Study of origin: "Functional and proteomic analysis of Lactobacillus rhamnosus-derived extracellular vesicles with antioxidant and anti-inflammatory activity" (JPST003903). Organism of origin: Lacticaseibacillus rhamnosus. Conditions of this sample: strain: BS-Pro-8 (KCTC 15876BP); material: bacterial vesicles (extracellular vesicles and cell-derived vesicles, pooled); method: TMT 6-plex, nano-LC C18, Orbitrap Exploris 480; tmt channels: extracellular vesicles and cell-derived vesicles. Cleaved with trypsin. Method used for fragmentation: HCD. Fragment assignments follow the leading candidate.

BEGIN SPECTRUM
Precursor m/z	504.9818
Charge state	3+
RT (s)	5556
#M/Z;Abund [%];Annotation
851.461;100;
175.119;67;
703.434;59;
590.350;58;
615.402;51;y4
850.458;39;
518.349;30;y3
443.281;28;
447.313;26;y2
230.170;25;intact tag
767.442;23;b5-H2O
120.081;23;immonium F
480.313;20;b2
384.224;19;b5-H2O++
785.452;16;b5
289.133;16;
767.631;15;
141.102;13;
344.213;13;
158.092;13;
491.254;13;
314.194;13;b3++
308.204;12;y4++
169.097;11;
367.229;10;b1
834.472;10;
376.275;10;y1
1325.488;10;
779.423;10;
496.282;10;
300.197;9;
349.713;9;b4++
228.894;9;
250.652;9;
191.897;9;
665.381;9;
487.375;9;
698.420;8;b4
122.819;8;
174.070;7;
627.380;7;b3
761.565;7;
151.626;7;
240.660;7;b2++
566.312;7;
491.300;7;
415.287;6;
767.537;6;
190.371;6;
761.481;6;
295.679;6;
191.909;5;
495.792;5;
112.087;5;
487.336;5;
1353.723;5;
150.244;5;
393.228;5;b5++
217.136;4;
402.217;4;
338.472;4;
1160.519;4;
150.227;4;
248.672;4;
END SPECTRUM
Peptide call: (tmt)-HLFASLPAAK(tmt), probability 99%
Calculated mass: 1511.9230 Da
Error: +0.4 ppm
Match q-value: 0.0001
Precursor neutral mass: 1511.924 Da
Order taken from the database: none